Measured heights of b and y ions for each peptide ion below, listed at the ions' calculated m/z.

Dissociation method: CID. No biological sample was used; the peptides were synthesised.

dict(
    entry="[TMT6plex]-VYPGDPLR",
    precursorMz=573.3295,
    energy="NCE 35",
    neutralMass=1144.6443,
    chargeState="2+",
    peaks={175.1190: (50, "y1"), 329.2386: (50, "b1"), 385.2558: (920, "y3"), 492.3019: (80, "b2"), 500.2827: (120, "y4"), 557.3042: (10, "y5"), 654.3569: (30, "y6"), 761.4031: (1000, "b5"), 817.4203: (40, "y7"), 971.5400: (20, "b7")}
)

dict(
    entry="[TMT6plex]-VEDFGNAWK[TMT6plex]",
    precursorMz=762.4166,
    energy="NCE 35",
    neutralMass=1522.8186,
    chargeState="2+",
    peaks={329.2386: (110, "b1"), 376.2757: (190, "y1"), 458.2812: (180, "b2"), 476.2661: (30, "y6^2"), 562.3550: (210, "y2"), 573.3082: (1000, "b3"), 633.3922: (100, "y3"), 720.3766: (150, "b4"), 747.4351: (60, "y4"), 777.3980: (60, "b5"), 804.4565: (180, "y5"), 891.4410: (140, "b6"), 951.5250: (990, "y6"), 962.4781: (220, "b7"), 1066.5519: (200, "y7"), 1148.5574: (110, "b8"), 1195.5945: (210, "y8")}
)

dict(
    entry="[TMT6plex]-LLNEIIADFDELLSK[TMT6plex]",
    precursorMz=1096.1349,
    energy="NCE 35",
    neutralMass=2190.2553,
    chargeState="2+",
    peaks={343.2543: (88, "b1"), 376.2757: (386, "y1"), 456.3383: (193, "b2"), 463.3078: (281, "y2"), 570.3813: (263, "b3"), 576.3918: (175, "y3"), 598.3240: (35, "y8^2"), 633.8426: (35, "y9^2"), 689.4759: (193, "y4"), 690.3846: (53, "y10^2"), 699.4238: (807, "b4"), 746.9266: (88, "y11^2"), 811.4479: (123, "y12^2"), 812.5079: (860, "b5"), 818.5185: (790, "y5"), 868.4694: (88, "y13^2"), 925.0115: (123, "y14^2"), 925.5920: (947, "b6"), 933.5454: (211, "y6"), 996.6291: (1000, "b7"), 1080.6139: (1000, "y7"), 1111.6560: (860, "b8"), 1195.6407: (860, "y8"), 1258.7245: (140, "b9"), 1266.6779: (842, "y9"), 1373.7513: (351, "b10"), 1379.7620: (579, "y10"), 1492.8461: (211, "y11"), 1502.7939: (105, "b11"), 1615.8781: (105, "b12"), 1621.8887: (88, "y12"), 1728.9622: (123, "b13"), 1735.9315: (158, "y13"), 1815.9941: (140, "b14"), 1849.0156: (105, "y14")}
)

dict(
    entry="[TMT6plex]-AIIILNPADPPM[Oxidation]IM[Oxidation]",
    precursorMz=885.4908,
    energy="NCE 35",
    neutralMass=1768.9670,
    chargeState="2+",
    peaks={523.2255: (20, "y4"), 527.3754: (20, "b3"), 620.2783: (850, "y5"), 640.4595: (20, "b4"), 735.3052: (120, "y6"), 753.5436: (90, "b5"), 867.5865: (230, "b6"), 903.3951: (150, "y8"), 1017.4380: (60, "y9"), 1035.6764: (130, "b8"), 1130.5221: (10, "y10"), 1150.7034: (1000, "b9"), 1243.6061: (10, "y11"), 1247.7561: (10, "b10"), 1491.8442: (10, "b12")}
)

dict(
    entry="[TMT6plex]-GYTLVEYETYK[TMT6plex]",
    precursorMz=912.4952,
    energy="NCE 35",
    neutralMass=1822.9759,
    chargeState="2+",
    peaks={287.1917: (110, "b1"), 376.2757: (490, "y1"), 450.2550: (340, "b2"), 539.3391: (360, "y2"), 551.3027: (520, "b3"), 637.3475: (80, "y8^2"), 640.3867: (680, "y3"), 664.3867: (810, "b4"), 763.4551: (840, "b5"), 769.4293: (380, "y4"), 892.4977: (1000, "b6"), 932.4927: (610, "y5"), 1055.5610: (220, "b7"), 1061.5353: (620, "y6"), 1160.6036: (380, "y7"), 1184.6036: (300, "b8"), 1273.6877: (170, "y8"), 1285.6514: (130, "b9"), 1374.7355: (140, "y9"), 1448.7147: (30, "b10"), 1537.7987: (40, "y10")}
)